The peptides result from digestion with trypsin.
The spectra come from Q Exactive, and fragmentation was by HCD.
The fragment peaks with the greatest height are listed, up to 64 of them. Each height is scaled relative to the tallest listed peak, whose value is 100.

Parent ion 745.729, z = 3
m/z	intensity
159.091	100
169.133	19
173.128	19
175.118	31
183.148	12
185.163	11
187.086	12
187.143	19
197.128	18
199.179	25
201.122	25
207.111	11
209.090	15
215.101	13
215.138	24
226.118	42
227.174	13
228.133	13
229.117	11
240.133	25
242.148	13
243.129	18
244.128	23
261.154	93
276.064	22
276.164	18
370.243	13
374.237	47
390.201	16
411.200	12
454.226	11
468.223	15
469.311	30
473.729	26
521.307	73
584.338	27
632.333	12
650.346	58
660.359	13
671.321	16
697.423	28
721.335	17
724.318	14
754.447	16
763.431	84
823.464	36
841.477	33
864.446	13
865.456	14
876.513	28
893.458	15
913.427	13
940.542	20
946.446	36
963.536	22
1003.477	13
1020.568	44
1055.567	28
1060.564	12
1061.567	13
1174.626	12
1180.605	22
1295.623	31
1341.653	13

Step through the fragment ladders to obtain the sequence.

The precursor is at m/z 745.729, its charge is 3+, and its neutral mass is 2234.165 Da.

From the C-terminus, the y series, with water plus one proton (19.018) as its origin:
y2 261.154: +242.136 = a gap that could be E + L/I, or K + N
y3 374.237: +113.083 = L/I
y4 521.307: +147.070 = F
y5 650.346: +129.039 = E
y6 763.431: +113.085 = L/I
y7 876.513: +113.082 = L/I
y9 1020.568: +144.055 = a gap that could be G + S
y10 1180.605: +160.037 = C(+57.02)
y11 1295.623: +115.018 = D
The gap from the last y ion to the whole peptide (MH+) is 939.55, which corresponds to residues not identified by this step

b-ion ladder, read starting at the N-terminus, from a single proton (1.007):
b(n) 370.243: +369.236 = residues not identified by this step
b(n) 469.311: +99.068 = V
b(n) 584.338: +115.027 = D
b(n) 697.423: +113.085 = L/I
b(n) 754.447: +57.024 = G
b(n) 841.477: +87.030 = S
b(n) 940.542: +99.065 = V
b(n) 1055.567: +115.025 = D

Partial sequence: {369.236}VDLGSVDC(cam){144.055}LLEFL{242.136}. Any L could be I.

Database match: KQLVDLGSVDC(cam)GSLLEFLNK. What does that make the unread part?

- KQL: calculated 369.238, observed 369.236
- GS: calculated 144.053, observed 144.055
- NK: calculated 242.138, observed 242.136
The peptide's calculated mass is 2234.162 Da.

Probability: 99%
Fragment matches:
y2+ 261.154
y6+ 763.431
y4+ 521.307
y5+ 650.346
y3+ 374.237
y9+ 1020.568
b8-H2O+ 823.464
b8+ 841.477
y11+ 1295.623
b4+ 469.311
b10+ 1055.567
y7+ 876.513
b6+ 697.423
b5+ 584.338
internal SL 201.122
b2-NH3+ 240.133
internal LL-CO 199.179
y2-NH3+ 244.128
y10+ 1180.605
internal DC(cam) 276.064
b9+ 940.542
internal SL-CO 173.128
internal LEF 390.201
b7+ 754.447
b13-H2O++ 671.321
internal VD 215.101
internal LL 227.174
internal LN 228.133
internal QL 242.148
b3+ 370.243
y5-H2O+ 632.333
internal DL 229.117